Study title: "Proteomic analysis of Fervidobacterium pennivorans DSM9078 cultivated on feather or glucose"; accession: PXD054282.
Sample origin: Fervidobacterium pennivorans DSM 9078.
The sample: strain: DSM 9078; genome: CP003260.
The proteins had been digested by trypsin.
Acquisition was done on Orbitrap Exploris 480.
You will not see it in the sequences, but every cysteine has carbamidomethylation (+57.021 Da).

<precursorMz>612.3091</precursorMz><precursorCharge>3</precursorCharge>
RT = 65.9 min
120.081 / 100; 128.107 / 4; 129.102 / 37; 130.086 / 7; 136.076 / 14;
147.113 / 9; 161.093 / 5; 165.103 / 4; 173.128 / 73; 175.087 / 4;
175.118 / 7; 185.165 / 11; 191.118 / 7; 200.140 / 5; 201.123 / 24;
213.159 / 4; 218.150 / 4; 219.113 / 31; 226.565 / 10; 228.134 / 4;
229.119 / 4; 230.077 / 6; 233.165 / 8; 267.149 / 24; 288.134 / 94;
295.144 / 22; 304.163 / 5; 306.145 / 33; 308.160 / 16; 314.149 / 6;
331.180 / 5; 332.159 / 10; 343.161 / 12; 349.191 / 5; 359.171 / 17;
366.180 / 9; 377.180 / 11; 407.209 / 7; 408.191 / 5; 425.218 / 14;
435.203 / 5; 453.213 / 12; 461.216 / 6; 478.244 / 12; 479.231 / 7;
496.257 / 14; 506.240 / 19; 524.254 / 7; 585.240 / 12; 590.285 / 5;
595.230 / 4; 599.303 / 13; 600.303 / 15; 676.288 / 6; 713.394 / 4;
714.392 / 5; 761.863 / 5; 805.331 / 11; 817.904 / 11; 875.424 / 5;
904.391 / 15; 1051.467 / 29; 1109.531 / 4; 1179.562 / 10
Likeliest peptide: TVIDNLKFVEENEER 0.99
Mods: none
Calculated mass: 1833.9109 Da
Bonds covered: 8 of 14
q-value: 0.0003
From protein: ABC-type nitrate/sulfonate/bicarbonate transport system, ATPase component (Ferpe_0284, H9UA82)
Position in protein: 98-112
Taxon: Fervidobacterium pennivorans
Order not shown by the fragments: T1-V2, I3-L6, E11-E13
Peak assignments:
- 175.118: y1
- 304.163: y2
- 676.288: y5
- 805.331: y6
- 904.391: y7
- 1051.467: y8
- 1179.562: y9
- 590.285: y9(2+)
- 817.904: y13(2+)
- 201.123: b2
- 173.128: a2
- 343.161: int. IDN
- 120.081: imm. F